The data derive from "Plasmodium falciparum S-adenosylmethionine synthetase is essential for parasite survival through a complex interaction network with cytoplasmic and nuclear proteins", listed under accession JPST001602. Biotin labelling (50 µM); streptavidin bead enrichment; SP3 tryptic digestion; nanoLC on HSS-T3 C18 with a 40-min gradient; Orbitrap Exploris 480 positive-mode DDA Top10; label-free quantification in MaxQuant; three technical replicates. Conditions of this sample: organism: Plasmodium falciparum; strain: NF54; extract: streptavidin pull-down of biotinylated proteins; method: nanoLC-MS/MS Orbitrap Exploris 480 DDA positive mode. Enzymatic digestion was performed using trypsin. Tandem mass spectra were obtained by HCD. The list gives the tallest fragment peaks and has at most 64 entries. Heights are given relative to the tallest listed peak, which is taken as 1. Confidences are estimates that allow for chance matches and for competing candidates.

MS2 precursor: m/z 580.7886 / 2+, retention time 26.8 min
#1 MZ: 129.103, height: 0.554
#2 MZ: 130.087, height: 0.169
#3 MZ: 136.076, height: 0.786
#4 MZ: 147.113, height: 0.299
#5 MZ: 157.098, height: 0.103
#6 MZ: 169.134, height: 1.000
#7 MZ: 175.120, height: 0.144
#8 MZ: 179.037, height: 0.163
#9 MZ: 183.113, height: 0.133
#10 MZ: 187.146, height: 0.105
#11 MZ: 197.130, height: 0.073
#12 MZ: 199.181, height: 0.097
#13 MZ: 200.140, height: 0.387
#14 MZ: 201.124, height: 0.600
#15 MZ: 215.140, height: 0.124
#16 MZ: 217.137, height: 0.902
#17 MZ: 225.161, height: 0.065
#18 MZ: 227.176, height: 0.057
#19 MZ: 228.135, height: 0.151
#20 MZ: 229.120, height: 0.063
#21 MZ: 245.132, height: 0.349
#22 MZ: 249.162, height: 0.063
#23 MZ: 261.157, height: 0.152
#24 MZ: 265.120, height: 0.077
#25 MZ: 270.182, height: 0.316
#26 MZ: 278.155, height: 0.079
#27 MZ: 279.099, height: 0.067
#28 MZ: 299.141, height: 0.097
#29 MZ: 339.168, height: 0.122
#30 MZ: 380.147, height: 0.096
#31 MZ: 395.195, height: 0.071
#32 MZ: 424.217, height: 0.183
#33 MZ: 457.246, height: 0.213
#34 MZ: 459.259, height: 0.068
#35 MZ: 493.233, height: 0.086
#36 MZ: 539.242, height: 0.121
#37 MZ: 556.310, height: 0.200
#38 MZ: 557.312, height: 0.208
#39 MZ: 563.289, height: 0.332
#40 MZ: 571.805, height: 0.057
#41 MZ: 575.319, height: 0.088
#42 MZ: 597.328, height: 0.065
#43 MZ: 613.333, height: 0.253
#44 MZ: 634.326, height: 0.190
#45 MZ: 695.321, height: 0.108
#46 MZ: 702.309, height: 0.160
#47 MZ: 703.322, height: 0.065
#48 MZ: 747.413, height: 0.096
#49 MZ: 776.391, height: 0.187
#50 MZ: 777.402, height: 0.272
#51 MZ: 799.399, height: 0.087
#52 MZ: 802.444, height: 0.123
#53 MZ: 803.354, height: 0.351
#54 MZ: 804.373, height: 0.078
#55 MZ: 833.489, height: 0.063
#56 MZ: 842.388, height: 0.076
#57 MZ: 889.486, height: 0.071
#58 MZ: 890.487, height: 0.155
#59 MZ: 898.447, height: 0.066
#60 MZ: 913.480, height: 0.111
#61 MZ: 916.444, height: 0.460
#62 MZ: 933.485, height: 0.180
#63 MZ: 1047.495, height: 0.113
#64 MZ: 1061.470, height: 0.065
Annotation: 147.11 -> y1+ +K; 261.16 -> y2+ +N; 424.22 -> y3+ +Y; 539.24 -> y4+ +D; 702.31 -> y5+ +Y; 803.35 -> y6+ +T; 916.44 -> y7+ +L; 1047.50 -> y8+ +M; 245.13 -> b2+ +LM; 459.26 -> b4+ +LT; 129.10 -> y1-H2O+; 130.09 -> y1-NH3+; 898.45 -> y7-H2O+; 217.14 -> a2+; 380.15 -> TYD internal; 493.23 -> LTYD internal; 136.08 -> immonium Y
Matches:
1. LMLTYDYNK (99%)
PTMs: none
Formula: C53H81N11O16S
Calculated mass: 1159.5583 Da
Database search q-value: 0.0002
Precursor neutral mass: 1159.563 Da